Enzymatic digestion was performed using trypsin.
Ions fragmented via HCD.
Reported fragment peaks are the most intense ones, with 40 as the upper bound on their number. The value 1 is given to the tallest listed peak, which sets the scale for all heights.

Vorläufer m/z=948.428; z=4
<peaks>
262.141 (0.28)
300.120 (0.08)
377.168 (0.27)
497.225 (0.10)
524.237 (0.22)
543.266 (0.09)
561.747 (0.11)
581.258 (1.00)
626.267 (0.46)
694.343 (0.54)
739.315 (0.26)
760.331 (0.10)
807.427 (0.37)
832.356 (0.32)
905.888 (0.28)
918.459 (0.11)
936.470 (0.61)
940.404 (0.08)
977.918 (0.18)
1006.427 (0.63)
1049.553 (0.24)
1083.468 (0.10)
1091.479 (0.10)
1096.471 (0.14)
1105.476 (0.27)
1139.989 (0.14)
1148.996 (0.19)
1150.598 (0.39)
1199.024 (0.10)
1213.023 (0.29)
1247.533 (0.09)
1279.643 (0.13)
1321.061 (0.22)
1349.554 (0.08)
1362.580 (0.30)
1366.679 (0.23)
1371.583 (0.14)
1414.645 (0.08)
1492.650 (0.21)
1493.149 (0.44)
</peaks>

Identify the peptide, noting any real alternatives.
RRN[+0.9840]DSYAEEEPEWFSGGPTSQSETIELIGFDDK
Confidence: 0.95

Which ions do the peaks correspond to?
581.258 (y5), 1006.427 (b17(2+)), 936.470 (y8), 694.343 (y6), 626.267 (b10(2+)), 1493.149 (b26(2+) iso1), 1150.598 (y10), 807.427 (y7), 832.356 (b13(2+)), 1362.580 (b24-18(2+)), 1213.023 (b21(2+)), 905.888 (b14(2+)), 262.141 (y2), 1105.476 (b19(2+)), 377.168 (y3), 739.315 (b12(2+)), 1049.553 (y9), 1366.679 (y12), 1321.061 (b23(2+)), 524.237 (y4), 1492.650 (b26(2+)), 1148.996 (b20(2+)), 977.918 (b16(2+)), 1371.583 (b24(2+)), 1096.471 (b19-18(2+)), 1139.989 (b20-18(2+)), 1279.643 (y11), 561.747 (b9(2+)), 918.459 (y8-18), 497.225 (b8(2+)), 543.266 (b4), 1247.533 (b22-18(2+)), 940.404 (b15-18(2+))

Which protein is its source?
Eukaryotic translation initiation factor 4E transporter isoform X1 (eif4enif1, A0AC58JRD3), residues 199 to 231.

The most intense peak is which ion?
mz=581.258; ion=y5; description=the last 5 residues (GFDDK), charge 1+

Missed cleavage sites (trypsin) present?
2, namely after R1 and R2.

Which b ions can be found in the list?
b4, b8, b9, b10, b12, b13, b14, b16, b17, b19, b20, b21, b23, b24 and b26.